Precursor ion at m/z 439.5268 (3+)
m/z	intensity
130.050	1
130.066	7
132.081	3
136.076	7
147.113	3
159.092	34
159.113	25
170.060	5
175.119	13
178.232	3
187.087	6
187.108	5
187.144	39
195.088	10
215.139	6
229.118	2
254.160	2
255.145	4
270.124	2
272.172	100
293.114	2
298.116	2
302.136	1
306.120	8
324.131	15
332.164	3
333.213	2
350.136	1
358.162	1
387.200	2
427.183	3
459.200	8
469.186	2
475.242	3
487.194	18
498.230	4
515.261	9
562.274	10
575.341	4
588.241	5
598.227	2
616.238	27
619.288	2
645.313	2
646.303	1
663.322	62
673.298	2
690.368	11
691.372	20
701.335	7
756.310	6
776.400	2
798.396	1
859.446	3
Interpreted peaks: 175.12: y1 +R; 272.17: y2 +P; 387.20: y3 +D; 515.26: y4 +Q; 701.34: y5 +W; 195.09: b2 +HG; 324.13: b3 +E; 487.19: b4 +Y; 616.24: b5 +E; 254.16: y2-H2O; 255.15: y2-NH3; 498.23: y4-NH3; 306.12: b3-H2O; 469.19: b4-H2O; 598.23: b5-H2O; 459.20: a4; 588.24: a5; 293.11: EY internal; 350.14: GEY internal; 136.08: Imm-Y; 159.09: Imm-W
Leading candidate: HGEYEWQDPR
Est. probability: 0.99
Calculated mass: 1315.5582 Da | Intensity explained: 53% | Backbone bonds with an ion: 8 of 9 | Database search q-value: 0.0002 | Protein: Adrenodoxin-like protein, mitochondrial (LOC113505577, A0A7E5WUE0) | Precursor neutral mass: 1315.559 Da

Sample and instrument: The study's record names Spodoptera frugiperda and Trichoplusia ni. Experimental condition: strain: High Five; material: cells; extract: tryptic peptides, high pH reversed-phase prefractionated; method: MaxQuant Andromeda peak list, HCD FTMS. Proteins were subjected to digestion with trypsin. The software merged each recognised isotope cluster into one peak at charge 1.